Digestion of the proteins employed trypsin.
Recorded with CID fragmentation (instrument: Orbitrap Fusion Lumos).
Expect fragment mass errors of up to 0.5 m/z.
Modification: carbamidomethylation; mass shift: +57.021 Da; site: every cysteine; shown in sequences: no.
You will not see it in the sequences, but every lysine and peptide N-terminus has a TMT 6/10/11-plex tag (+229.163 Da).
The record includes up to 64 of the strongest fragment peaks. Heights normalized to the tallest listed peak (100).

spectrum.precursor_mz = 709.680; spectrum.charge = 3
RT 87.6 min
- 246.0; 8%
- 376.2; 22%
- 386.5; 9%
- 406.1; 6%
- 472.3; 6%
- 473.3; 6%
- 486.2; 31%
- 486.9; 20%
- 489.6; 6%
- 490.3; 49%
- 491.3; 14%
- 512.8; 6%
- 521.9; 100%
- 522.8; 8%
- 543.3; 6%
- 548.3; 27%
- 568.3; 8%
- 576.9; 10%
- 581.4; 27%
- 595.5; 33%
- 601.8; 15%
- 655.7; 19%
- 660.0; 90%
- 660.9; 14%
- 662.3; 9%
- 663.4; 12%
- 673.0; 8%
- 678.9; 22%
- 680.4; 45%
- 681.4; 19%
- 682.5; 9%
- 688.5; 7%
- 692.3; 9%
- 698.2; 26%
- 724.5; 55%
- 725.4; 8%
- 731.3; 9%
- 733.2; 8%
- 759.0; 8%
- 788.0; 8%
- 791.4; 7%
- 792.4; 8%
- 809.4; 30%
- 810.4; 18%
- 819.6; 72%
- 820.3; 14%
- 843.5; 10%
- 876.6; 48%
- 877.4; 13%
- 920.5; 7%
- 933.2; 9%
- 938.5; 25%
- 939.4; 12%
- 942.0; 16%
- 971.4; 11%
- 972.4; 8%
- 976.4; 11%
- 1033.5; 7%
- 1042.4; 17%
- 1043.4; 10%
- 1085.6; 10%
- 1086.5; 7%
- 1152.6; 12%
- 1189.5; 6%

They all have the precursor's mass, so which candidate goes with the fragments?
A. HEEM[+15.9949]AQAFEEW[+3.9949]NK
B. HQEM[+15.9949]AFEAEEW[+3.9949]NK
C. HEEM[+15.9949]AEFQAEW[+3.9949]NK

Selected: A, HEEM[+15.9949]AQAFEEW[+3.9949]NK. Totals of matched b and y ions: 20 for A, 14 for B and 13 for C.

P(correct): 0.85
Not ruled out: H[+15.9949]EEMAQAFEEW[+3.9949]NK - 0.05
Ions assigned under the best match: y1 (376.2); y2 (490.3); y3 (680.4); y4 (809.4); y5 (938.5); y6 (1085.6); y6^2+ (543.3); b6 (971.4); b6^2+ (486.2); b7 (1042.4); b7^2+ (521.9); b8 (1189.5); b8^2+ (595.5); b9^2+ (660.0); b10^2+ (724.5); b11^2+ (819.6); b12^2+ (876.6); y2-H2O (472.3); y2-NH3 (473.3); y3-H2O (662.3); y3-NH3 (663.4); y4-H2O (791.4); y4-NH3 (792.4); y5-H2O (920.5); b7-H2O^2+ (512.8); y2 M+1 (491.3); y3 M+1 (681.4); y4 M+1 (810.4); y5 M+1 (939.4); b6 M+1 (972.4); b7 M+1 (1043.4); y6 M+1 (1086.5)